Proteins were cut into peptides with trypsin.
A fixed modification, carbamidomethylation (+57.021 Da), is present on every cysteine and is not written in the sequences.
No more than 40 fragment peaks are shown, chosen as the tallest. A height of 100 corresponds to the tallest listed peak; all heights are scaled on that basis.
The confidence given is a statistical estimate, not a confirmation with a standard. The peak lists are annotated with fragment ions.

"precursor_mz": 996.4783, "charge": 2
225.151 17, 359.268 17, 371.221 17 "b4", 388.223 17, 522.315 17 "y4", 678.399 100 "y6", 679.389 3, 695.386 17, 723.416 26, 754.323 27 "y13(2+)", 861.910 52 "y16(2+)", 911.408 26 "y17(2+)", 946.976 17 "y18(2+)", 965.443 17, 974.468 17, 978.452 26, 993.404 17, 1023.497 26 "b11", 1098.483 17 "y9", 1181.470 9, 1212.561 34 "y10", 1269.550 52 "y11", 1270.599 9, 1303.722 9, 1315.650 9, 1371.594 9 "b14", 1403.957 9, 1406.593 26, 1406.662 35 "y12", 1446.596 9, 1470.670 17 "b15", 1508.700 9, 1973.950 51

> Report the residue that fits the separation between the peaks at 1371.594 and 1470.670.
Gap: 99.076 | Match: valine (V) | Residue mass: 99.068

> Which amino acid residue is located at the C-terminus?
Arginine (R).

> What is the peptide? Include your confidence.
VAVTGGTHGNEMCGVYLAR
Match confidence: 99%

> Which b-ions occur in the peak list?
b4, b11, b14 and b15.

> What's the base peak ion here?
You are looking at y6 at m/z 678.399, which corresponds to the last 6 residues (GVYLAR), charge 1+.